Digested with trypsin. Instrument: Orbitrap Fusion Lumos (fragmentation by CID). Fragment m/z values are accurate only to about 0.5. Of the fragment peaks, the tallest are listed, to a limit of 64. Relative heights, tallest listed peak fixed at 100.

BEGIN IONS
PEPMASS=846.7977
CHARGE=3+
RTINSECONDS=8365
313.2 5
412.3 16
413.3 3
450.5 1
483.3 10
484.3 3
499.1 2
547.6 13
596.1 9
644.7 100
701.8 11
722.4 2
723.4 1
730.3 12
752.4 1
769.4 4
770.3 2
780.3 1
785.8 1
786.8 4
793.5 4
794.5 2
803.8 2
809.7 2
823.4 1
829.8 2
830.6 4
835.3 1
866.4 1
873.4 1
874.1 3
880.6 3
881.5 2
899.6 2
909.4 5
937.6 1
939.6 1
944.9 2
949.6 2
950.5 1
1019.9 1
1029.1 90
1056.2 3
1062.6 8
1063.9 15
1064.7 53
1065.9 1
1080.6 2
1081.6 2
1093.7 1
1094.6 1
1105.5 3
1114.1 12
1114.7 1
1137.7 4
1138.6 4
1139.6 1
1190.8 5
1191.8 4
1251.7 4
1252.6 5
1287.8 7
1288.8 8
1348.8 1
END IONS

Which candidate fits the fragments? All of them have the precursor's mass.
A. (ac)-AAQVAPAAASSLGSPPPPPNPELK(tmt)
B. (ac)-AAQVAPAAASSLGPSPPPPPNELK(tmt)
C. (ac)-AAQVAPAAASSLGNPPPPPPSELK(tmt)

(C)
Matches (b and y ions) = 17 for A, 17 for B and 28 for C.

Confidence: 0.99
Annotation: 547.6 [y8++], 1190.8 [y9+], 596.1 [y9++], 1287.8 [y10+], 644.7 [y10++], 701.8 [y11++], 730.3 [y12++], 786.8 [y13++], 1063.9 [y20++], 1114.1 [y21++], 313.2 [b3+], 412.3 [b4+], 483.3 [b5+], 722.4 [b8+], 793.5 [b9+], 880.6 [b10+], 1080.6 [b12+], 1137.7 [b13+], 1251.7 [b14+], 1062.6 [b12-H2O+], 413.3 [b4+ M+1], 484.3 [b5+ M+1], 723.4 [b8+ M+1], 794.5 [b9+ M+1], 1081.6 [b12+ M+1], 1191.8 [y9+ M+1]